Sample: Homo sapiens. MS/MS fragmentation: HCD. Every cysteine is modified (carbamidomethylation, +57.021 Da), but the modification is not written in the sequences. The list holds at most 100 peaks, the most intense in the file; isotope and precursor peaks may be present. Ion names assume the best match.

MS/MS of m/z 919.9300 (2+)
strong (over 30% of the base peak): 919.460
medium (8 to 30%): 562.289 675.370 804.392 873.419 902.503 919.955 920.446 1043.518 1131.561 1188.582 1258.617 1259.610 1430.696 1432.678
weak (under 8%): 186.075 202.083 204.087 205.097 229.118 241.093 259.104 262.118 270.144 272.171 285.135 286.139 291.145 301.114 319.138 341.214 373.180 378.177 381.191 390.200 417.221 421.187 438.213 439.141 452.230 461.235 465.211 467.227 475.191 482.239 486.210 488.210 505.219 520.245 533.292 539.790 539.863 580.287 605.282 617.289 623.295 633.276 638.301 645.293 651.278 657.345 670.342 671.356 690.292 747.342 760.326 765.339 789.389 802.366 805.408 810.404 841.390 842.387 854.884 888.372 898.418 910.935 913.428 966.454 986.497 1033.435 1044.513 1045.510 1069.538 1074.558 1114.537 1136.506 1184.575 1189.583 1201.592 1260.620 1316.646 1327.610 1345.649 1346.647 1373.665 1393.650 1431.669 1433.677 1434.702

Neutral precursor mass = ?
The calculation (m/z − 1.00728) × 2 returns 1837.845 Da.

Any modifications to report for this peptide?
Negative.

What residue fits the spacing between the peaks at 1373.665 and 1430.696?
The gap is 57.031, which matches glycine (G), residue mass 57.021.

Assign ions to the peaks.
m/z 390.200: y3 +NEK
m/z 461.235: y4 +A
m/z 562.289: y5 +T
m/z 675.370: y6 +L
m/z 902.503: y9 +GGI
m/z 1074.558: y11 +GD
m/z 1131.561: y12 +G
m/z 1188.582: y13 +G
m/z 1316.646: y15 +GA
m/z 1373.665: y16 +G
m/z 1430.696: y17 +G
m/z 789.389: y18(2+) +F
m/z 205.097: b2 +FG
m/z 262.118: b3 +G
m/z 651.278: b8
m/z 765.339: b10 +GG
m/z 373.180: y3-17
m/z 657.345: y6-18
m/z 1114.537: y12-17
m/z 505.219: b6-18
m/z 633.276: b8-18
m/z 690.292: b9-18
m/z 1033.435: b14-18
m/z 1431.669: b18-18
m/z 623.295: a8
m/z 910.935: p-18(2+)
m/z 319.138: internal GGFG
m/z 1189.583: y13 13C

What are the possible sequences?
FGGFGGGAGGGDGGILTANEK
Estimated probability: 0.99